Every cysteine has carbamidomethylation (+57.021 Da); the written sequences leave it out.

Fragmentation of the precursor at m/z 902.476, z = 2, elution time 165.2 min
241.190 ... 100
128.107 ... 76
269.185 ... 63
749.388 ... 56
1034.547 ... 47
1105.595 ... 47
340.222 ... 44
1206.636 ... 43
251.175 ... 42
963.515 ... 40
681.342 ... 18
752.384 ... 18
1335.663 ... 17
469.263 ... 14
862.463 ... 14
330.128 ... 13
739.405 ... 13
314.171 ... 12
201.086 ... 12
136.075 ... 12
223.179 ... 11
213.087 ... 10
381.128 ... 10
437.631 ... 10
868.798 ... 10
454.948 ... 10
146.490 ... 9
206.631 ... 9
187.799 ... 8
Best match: [+42.0106]-LLAEETAATISAIEAMK - fairly confident, 85%
Modifications: acetylation on the N-terminus
Formula: C78H134N18O28S
Explained intensity: 86%
Backbone bonds with an ion: 9 of 16
Observed mass: 1802.937 Da
Residues the ladder does not order: L1-L2, S11-K17
Peak annotations:
241.190 ... 100 [a2]
128.107 ... 76 [a1]
269.185 ... 63 [b2]
749.388 ... 56 [y7]
1034.547 ... 47 [y10]
1105.595 ... 47 [y11]
340.222 ... 44 [b3]
1206.636 ... 43 [y12]
251.175 ... 42 [b2-H2O]
963.515 ... 40 [y9]
681.342 ... 18 [b6-H2O]
752.384 ... 18 [b7-H2O]
1335.663 ... 17 [y13]
469.263 ... 14 [b4]
862.463 ... 14 [y8]
330.128 ... 13 [AEE internal]
739.405 ... 13 [n/a]
314.171 ... 12 [LAE internal]
201.086 ... 12 [AE internal]
136.075 ... 12 [n/a]
223.179 ... 11 [n/a]
213.087 ... 10 [n/a]
381.128 ... 10 [n/a]
437.631 ... 10 [n/a]
868.798 ... 10 [n/a]
454.948 ... 10 [n/a]
146.490 ... 9 [n/a]
206.631 ... 9 [n/a]
187.799 ... 8 [n/a]

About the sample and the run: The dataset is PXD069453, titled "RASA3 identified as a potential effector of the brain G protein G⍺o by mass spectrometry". Derived from Mus musculus. Experimental condition: material: whole brain lysate immunoprecipitate; treatment: anti-Gαo IP, GDP; dose: 100 µM nucleotide; extract: gel plug in-gel tryptic digest. The proteins underwent trypsin digestion. Mass spectrometer: Q Exactive Plus. Fragmentation method: HCD.